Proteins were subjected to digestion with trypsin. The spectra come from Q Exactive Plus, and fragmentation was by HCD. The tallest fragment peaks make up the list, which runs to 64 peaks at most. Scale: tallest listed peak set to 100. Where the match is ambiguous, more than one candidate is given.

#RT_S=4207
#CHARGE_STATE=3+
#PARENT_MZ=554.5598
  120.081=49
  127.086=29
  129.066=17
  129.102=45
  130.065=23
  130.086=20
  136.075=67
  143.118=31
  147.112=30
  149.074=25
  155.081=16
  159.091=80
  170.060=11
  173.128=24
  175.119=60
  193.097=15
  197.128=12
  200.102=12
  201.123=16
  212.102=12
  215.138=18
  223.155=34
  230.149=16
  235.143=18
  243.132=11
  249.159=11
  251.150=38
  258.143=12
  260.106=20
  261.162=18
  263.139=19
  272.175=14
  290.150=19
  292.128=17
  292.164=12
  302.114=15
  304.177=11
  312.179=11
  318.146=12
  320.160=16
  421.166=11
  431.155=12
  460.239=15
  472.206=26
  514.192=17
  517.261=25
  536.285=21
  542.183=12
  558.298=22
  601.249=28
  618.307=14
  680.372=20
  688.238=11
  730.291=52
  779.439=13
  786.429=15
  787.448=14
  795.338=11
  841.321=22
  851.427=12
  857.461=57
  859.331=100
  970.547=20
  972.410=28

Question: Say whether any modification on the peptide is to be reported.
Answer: Yes, the peptide bears carbamidomethylation on C10.

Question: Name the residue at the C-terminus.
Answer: R = arginine.

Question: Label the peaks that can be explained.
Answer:
175.119  y(1) +R
312.179  y(2) +H
472.206  y(3) +C(+57.02)
601.249  y(4) +E
730.291  y(5) +E
859.331  y(6) +E
972.410  y(7) +I
260.106  b(2) +MQ
292.128  y(4)-H2O++
841.321  y(6)-H2O
421.166  y(6)-H2O++
431.155  int. EDW
159.091  immonium W

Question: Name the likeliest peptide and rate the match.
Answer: MQEDWIEEEC(+57.02)HR, 99%

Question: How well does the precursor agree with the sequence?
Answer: With a calculated m/z of 554.5609, the error comes to -2.1 ppm.

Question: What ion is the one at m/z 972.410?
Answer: The m/z 972.410 peak is y(7), meaning the last 7 residues (IEEECHR), charge 1+.

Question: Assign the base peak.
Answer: At m/z 859.331 the ion is y(6), which denotes the last 6 residues (EEECHR), charge 1+.

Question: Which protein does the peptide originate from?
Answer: Syntaphilin (Snph, Q80U23), residues 117 to 128.